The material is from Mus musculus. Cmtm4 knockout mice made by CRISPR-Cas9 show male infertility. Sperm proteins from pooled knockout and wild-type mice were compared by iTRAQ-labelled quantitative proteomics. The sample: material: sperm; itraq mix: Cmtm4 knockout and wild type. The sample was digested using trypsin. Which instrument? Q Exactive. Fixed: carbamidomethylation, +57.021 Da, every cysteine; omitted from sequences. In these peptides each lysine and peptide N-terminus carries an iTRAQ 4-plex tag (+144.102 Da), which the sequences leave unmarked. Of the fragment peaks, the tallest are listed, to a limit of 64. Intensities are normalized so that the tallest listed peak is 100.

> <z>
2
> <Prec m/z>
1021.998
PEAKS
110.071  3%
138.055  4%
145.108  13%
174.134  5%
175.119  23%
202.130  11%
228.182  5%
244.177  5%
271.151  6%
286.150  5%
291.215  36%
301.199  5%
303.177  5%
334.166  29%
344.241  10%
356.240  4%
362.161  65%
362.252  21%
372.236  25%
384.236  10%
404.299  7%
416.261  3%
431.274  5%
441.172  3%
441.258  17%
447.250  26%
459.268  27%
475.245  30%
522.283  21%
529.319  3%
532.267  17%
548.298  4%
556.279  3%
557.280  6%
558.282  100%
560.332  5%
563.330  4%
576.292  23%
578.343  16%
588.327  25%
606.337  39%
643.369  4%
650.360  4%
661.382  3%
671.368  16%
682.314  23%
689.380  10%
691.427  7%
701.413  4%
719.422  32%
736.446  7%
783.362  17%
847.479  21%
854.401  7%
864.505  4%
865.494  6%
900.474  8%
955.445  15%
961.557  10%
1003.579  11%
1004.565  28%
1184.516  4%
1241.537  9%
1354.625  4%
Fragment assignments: y1 (291.22), y2 (362.25), y3 (522.28), y4 (682.31), y5 (783.36), y6 (854.40), y7 (955.45), y10 (1184.52), y11 (1241.54), y12 (1354.63), b1 (202.13), b2 (362.16), b3 (475.25), b4 (576.29), b5 (689.38), y2-18 (344.24), b4-18 (558.28), b5-18 (671.37), a1 (174.13), a2 (334.17), a3 (447.25), a4 (548.30), a5 (661.38), whole tag (145.11)
Best hit: GCITIIGGGDTATCCAK
Estimated probability: 99%
Intensity explained: 54%
Bonds covered: 14 of 16
Observed mass: 2041.981 Da
Stretches of unproven order: G8-D10